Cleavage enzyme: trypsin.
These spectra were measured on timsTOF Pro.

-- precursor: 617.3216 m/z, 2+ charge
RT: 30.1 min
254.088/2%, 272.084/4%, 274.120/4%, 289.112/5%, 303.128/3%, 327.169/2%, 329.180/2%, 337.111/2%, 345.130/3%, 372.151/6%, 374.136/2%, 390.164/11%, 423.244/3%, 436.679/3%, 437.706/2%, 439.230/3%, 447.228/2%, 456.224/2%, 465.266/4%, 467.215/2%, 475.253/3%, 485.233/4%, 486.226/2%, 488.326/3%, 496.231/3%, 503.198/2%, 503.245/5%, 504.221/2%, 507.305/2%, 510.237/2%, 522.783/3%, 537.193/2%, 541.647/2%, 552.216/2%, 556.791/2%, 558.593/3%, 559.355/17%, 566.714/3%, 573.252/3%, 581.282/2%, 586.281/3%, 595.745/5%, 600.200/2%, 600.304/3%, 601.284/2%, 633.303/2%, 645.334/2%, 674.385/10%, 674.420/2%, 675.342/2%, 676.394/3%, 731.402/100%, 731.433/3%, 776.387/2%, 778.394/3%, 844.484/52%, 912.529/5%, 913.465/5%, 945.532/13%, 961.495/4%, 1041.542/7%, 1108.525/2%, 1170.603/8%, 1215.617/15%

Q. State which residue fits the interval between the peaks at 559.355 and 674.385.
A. A gap of 115.030 fits aspartate (D), residue mass 115.027.

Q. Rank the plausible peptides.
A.
  SSNTLGDASLLR (prob. 0.99)

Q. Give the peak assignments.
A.
272.084 → b3-NH3+
289.112 → b3+
303.128 → SNT internal
329.180 → y6-NH3++
372.151 → b4-H2O+
390.164 → b4+
475.253 → a5+
485.233 → b5-H2O+
486.226 → b5-NH3+
488.326 → y4+
503.245 → b5+
559.355 → y5+
674.385 → y6+
731.402 → y7+
844.484 → y8+
945.532 → y9+
1041.542 → b11-H2O+